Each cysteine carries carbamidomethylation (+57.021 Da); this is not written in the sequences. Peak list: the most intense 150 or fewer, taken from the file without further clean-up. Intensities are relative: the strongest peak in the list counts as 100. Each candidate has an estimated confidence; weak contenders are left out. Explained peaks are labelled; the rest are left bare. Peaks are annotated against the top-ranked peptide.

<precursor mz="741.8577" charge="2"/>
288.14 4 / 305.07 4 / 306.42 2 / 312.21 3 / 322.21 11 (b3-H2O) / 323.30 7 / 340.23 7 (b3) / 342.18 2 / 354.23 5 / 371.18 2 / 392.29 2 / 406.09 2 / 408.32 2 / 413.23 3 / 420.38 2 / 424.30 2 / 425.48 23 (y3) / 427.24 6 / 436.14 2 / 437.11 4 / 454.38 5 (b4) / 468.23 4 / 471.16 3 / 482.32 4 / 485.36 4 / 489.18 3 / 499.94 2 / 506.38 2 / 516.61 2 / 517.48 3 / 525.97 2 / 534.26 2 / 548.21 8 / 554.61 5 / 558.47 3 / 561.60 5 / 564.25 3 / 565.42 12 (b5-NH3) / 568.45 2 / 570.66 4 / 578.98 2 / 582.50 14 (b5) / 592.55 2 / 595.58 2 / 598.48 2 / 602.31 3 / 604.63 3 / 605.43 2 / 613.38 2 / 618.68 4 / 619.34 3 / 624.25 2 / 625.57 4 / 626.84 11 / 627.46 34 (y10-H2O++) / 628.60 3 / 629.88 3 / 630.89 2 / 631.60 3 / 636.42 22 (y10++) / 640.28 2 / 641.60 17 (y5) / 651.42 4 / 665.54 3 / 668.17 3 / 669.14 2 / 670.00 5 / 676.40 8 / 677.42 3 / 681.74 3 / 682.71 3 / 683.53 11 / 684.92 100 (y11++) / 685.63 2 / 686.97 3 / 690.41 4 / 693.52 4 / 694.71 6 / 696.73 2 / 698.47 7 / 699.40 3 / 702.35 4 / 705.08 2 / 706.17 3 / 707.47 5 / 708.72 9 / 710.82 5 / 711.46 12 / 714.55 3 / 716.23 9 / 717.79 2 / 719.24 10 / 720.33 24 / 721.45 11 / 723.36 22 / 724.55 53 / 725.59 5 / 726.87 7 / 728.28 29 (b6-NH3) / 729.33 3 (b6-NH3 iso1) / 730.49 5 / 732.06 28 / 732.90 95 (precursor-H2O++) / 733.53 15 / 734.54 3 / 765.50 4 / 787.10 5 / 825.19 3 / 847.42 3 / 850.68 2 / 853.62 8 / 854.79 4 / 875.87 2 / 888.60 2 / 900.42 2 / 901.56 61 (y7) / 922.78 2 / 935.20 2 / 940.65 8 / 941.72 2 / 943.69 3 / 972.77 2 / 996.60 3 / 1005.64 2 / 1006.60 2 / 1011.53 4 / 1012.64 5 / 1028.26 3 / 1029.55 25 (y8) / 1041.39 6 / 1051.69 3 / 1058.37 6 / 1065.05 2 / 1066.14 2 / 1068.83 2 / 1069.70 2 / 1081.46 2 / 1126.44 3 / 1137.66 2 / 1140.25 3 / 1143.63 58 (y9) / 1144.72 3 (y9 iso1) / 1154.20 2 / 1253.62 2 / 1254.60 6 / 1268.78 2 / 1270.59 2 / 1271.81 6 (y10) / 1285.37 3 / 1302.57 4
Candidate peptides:
1) NPQNQYPSELMR[+6.0201] (99%)
PTMs: a heavy SILAC label on R12; Chemical formula: C56[13C]6H97N19O21S; Calculated mass: 1481.7028 Da; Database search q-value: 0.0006; Source protein: DNA replication licensing factor MCM7 (Mcm7, Q61881); Location: 121-132; Neutral mass: 1481.701 Da; Stretches of unproven order: Y6-P7, S8-E9, L10-R12

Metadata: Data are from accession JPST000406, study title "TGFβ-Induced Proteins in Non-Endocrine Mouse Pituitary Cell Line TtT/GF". This sample is of Mus musculus origin. Sample details: strain: TtT/GF; material: cultured cells; silac mix: vehicle (light) and SB431542 TGFβ receptor I inhibitor (heavy); fraction: fraction 10. The proteins were cleaved with trypsin. Spectrometer: LTQ Orbitrap. Fragment masses are of low resolution, good to about 0.5 m/z.